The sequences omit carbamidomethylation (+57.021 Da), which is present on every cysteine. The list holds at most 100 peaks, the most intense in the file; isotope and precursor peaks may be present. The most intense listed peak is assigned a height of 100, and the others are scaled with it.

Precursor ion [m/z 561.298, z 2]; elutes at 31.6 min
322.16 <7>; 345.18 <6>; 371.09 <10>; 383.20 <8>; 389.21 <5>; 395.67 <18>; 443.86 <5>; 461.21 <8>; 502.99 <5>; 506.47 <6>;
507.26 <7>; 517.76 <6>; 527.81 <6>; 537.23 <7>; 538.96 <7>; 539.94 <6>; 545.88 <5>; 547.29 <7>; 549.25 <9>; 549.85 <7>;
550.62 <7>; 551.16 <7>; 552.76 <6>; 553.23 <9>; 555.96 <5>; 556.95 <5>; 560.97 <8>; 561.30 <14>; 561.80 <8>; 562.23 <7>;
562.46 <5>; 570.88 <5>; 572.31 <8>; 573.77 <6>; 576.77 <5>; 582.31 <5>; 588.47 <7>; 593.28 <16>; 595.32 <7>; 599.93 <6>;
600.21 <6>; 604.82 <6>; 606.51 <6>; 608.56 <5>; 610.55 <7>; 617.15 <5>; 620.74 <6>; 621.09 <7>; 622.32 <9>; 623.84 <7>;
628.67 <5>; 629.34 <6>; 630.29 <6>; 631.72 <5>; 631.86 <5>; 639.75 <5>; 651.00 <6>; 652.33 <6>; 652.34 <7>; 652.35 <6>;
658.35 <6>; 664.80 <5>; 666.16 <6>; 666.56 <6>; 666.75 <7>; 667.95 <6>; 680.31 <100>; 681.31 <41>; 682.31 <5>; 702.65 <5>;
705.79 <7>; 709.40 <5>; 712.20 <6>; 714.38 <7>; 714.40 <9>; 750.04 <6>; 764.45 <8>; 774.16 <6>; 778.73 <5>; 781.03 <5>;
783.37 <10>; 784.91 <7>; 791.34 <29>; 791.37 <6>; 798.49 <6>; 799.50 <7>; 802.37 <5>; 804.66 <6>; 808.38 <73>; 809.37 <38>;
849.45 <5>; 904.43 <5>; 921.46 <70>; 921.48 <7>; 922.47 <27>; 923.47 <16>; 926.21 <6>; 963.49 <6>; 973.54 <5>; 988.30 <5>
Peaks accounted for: [(322.16, "y2"), (395.67, "y7-H2O++"), (461.21, "y4-NH3 or y8++"), (553.23, "p-NH3++"), (593.28, "y5"), (680.31, "y6"), (681.31, "y6 isotope"), (783.37, "b8-NH3"), (791.34, "y7-NH3"), (808.38, "y7"), (809.37, "y7 isotope"), (921.46, "y8")]
Candidate: SILQSDGVFR [99%]
Mods: none | Formula: C49H80N14O16 | Matched intensity: 42% | From protein: Photosystem II CP47 reaction center protein (psbB, P14813) | Order not fixed by the main ion series: S1-I2, D6-V8, F9-R10

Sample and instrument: Species of origin: Euglena gracilis. Guanidine lysis, reduction/alkylation, methanol/chloroform precipitation, Trypsin/Lys-C digestion; K-epsilon-GG peptide immunoaffinity enrichment; nanoElute 2 LC with timsTOF HT, 60 min DDA, FragPipe search. Recorded for this sample: strain: NIES-48; material: cells; treatment: aerobic; medium: nitrogen-free modified Cramer-Myers medium pH 3.5; extract: K-epsilon-GG ubiquitin remnant peptide enrichment; method: timsTOF HT, 60 min gradient, DDA. Digestion: trypsin. Low-resolution MS/MS; allow 0.5 m/z on fragment masses.